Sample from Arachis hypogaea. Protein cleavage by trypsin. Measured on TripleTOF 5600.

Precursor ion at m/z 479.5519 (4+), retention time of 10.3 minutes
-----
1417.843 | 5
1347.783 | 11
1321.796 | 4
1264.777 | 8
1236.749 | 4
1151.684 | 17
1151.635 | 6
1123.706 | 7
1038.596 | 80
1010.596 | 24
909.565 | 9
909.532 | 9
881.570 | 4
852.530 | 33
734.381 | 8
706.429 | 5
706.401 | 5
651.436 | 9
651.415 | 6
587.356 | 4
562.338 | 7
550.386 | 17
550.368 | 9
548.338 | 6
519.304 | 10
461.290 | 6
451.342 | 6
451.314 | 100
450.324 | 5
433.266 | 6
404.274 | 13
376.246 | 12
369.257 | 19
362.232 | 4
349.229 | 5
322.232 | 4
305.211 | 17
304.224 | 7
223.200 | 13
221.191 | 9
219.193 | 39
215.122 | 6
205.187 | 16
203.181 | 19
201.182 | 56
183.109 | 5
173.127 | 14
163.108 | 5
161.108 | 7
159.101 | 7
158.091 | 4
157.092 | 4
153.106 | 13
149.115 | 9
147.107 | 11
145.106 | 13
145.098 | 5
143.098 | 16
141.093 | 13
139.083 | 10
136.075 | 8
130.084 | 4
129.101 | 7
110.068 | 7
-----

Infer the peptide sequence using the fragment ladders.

Given a precursor m/z of 479.5519 and a charge of 4+, the neutral mass equals 1914.178 Da.

y ladder (C-terminus first), start = water + proton (19.018):
y1 451.314: +432.296 = K(+304.21)
y2 550.386: +99.072 = V
y3 651.436: +101.050 = T
From the end of the y ladder to the whole peptide (MH+): 1263.75 = a stretch of undetermined residues

Starting from a proton (1.007), the b series reads from the N-terminus:
b2 852.530: +851.523 = tentatively D + K(+304.21), after taking off the terminal +304.21, order unknown
b3 909.565: +57.035 = G
b4 1038.596: +129.031 = E
b5 1151.684: +113.088 = L/I
b6 1264.777: +113.093 = L/I
Last b -> MH+ - H2O (whole peptide): 632.40 = a stretch of undetermined residues

Combined: (851.523 Da)GELLTVK[iTRAQ8plex]. These steps give only the mass of each gap. L stands for leucine or isoleucine, which have the same mass.

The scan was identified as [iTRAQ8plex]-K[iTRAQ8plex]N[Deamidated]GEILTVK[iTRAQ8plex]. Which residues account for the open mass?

Gap 851.523 -> [iTRAQ8plex]-K[iTRAQ8plex]N[Deamidated] (851.533)
Peptide mass: 1914.192 Da (calculated).

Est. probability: 99%
Explained peaks: 305.211 [cleaved tag]; 369.257 [b1(2+)]; 451.314 [y1]; 550.386 [y2]; 651.436 [y3]; 852.530 [b2]; 881.570 [a3]; 909.565 [b3]; 1038.596 [b4]; 1151.684 [b5]; 1264.777 [b6]; 1347.783 [b7-H2O]